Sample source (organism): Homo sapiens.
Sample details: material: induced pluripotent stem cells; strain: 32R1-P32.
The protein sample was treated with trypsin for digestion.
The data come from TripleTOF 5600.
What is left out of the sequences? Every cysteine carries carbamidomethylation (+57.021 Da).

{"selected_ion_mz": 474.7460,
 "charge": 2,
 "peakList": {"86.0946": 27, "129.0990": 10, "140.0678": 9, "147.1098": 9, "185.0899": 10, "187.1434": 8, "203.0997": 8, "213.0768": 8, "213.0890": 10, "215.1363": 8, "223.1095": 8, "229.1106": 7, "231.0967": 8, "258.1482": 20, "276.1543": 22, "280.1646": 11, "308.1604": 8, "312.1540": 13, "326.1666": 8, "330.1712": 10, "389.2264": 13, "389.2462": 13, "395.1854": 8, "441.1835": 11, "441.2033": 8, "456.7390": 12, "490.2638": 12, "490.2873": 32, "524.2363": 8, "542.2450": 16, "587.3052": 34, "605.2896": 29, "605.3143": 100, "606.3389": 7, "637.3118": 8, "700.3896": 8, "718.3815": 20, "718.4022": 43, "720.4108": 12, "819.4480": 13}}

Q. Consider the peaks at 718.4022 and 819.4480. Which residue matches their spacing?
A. Measured gap 101.0458 versus residue mass 101.0477: a match to threonine (T).

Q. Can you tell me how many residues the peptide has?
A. The peptide is 8 residues long.

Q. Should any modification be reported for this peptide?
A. No modifications to list.

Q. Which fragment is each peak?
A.
ion	m/z
y2 +EK	276.1543
y3 +L	389.2462
y4 +T	490.2873
y5 +D	605.3143
y6 +L	718.4022
y7 +T	819.4480
b2 +ET	231.0967
y2-H2O	258.1482
y5-H2O	587.3052
y6-H2O	700.3896
b2-H2O	213.0890
b3-H2O	326.1666
b4-H2O	441.2033
b5-H2O	542.2450
a2	203.0997
immonium L/I	86.0946

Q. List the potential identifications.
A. ETLDTLEK
Confidence: 99%
Could also be: none

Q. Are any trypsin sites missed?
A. None.

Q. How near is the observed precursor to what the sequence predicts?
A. The deviation from the calculated m/z of 474.7478 is -3.9 ppm.

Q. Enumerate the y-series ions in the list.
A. y2, y3, y4, y5, y6 and y7.

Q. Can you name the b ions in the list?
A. b2.